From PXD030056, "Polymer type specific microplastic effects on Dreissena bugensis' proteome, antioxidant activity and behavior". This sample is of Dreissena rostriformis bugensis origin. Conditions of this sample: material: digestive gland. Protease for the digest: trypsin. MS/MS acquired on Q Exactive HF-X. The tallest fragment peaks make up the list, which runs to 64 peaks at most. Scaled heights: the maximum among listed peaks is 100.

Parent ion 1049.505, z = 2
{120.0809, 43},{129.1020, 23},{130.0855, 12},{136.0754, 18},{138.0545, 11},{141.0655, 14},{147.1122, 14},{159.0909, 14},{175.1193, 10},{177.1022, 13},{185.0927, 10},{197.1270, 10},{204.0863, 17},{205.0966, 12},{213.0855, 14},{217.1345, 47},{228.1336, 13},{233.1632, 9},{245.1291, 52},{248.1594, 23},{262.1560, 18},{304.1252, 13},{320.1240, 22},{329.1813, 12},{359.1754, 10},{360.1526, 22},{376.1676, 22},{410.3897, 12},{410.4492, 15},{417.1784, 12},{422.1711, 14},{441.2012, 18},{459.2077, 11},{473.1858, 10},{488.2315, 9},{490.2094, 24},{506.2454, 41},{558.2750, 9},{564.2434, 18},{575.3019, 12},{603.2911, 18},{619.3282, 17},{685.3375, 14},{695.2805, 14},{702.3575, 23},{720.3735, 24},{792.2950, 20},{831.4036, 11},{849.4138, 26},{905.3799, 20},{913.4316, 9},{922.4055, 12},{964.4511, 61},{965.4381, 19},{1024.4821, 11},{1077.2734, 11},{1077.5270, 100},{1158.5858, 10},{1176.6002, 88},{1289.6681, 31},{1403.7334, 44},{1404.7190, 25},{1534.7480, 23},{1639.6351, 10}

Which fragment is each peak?
* 147.1122 = y1
* 248.1594 = y2
* 506.2454 = y4
* 619.3282 = y5
* 720.3735 = y6
* 849.4138 = y7
* 964.4511 = y8
* 1077.5270 = y9
* 1176.6002 = y10
* 1289.6681 = y11
* 1403.7334 = y12
* 702.3575 = y12++
* 1534.7480 = y13
* 205.0966 = b2
* 320.1240 = b3
* 417.1784 = b4
* 564.2434 = b5
* 695.2805 = b6
* 922.4055 = b8
* 129.1020 = y1-H2O
* 130.0855 = y1-NH3
* 488.2315 = y4-H2O
* 831.4036 = y7-H2O
* 1158.5858 = y10-H2O
* 792.2950 = b7-NH3
* 905.3799 = b8-NH3
* 177.1022 = a2
* 185.0927 = DP-CO internal
* 213.0855 = DP internal
* 217.1345 = PF-CO internal
* 228.1336 = NL internal
* 245.1291 = PF internal
* 359.1754 = MNL internal
* 360.1526 = FDP internal
* 376.1676 = PFM internal
* 459.2077 = IDET internal
* 490.2094 = PFMN internal
* 603.2911 = PFMNL internal
* 120.0809 = imm F

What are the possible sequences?
GFDPFMNLVIDETIEETK
Certainty: near certain
Runners-up: n/a

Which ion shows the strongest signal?
The signal at m/z 1077.5270 corresponds to y9, namely the last 9 residues (IDETIEETK), charge 1+.

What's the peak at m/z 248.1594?
The signal at m/z 248.1594 corresponds to y2, namely the last 2 residues (TK), charge 1+.

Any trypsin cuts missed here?
No missed cleavages.